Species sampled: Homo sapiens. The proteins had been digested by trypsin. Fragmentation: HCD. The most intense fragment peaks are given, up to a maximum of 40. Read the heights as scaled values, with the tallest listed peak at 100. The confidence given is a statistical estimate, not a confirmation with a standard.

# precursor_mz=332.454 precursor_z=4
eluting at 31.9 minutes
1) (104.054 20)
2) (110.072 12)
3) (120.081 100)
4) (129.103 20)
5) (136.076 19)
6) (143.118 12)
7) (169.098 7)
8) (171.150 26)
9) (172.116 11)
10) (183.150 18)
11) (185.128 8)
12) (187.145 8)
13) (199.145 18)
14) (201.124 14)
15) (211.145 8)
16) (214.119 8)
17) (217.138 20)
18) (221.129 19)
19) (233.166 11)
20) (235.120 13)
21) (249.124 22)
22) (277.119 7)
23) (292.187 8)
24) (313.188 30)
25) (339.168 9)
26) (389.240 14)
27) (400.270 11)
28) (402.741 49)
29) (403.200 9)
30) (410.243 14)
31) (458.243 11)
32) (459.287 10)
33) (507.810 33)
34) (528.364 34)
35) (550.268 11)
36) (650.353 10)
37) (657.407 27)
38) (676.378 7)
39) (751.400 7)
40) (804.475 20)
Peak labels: 400.270 [y3+], 528.364 [y4+], 657.407 [y5+], 804.475 [y6+], 402.741 [y6++], 459.287 [y7++], 507.810 [y8++], 199.145 [b2+], 313.188 [b3+], 410.243 [b4+], 129.103 [y1-H2O+], 171.150 [a2+], 183.150 [PL-CO internal], 211.145 [PL internal], 214.119 [VN internal], 249.124 [FE-CO internal], 277.119 [FE internal], 120.081 [immonium F]
Proposed sequence: VVNPLFEKRPK
Certainty: firm
Modifications: none | Formula: C62H103N17O15 | Calculated mass: 1325.7820 Da | Explained intensity: 64% | Bonds covered: 7 of 10